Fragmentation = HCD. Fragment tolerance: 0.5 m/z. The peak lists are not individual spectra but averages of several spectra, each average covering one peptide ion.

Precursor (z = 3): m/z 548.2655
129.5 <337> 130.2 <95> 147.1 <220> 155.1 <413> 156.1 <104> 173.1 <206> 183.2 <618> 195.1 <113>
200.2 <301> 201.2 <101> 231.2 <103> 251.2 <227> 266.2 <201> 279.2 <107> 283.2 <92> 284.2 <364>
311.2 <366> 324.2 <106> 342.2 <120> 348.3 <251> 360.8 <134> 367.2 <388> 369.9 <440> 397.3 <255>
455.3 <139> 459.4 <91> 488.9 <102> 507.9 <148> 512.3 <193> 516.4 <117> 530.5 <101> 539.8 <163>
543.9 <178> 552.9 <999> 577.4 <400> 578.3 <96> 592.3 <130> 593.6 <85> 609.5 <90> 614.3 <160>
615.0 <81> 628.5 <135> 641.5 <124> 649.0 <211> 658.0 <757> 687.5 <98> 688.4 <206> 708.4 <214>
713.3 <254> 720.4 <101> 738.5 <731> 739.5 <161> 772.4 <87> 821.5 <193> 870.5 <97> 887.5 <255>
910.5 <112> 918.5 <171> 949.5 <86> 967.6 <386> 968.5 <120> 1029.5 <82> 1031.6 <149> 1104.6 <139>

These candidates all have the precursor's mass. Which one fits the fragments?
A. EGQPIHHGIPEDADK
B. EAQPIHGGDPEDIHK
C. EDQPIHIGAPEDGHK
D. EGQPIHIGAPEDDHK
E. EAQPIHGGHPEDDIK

B; EAQPIHGGDPEDIHK. The b and y ion matches total 2 for A, 17 for B, 5 for C, 3 for D and 14 for E.

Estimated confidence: near certain
Peak annotations:
y10 2+	552.9
y12 2+	658.0
y6	738.5
b2-H2O	183.2
y6 2+	369.9
b7 2+	367.2
y9	967.6
b3-H2O	311.2
y2	284.2
y3	397.3
b9-H2O	887.5
y1	147.1
y12-H2O 2+	649.0
a2	173.1
y2-H2O	266.2
y4	512.3
y6 isotope	739.5
y10	1104.6
y5	641.5
y9 isotope	968.5
y8	910.5
y6-H2O	720.4
y11 2+	609.5
b8-H2O	772.4
y9-H2O	949.5
b12-H2O 2+	615.0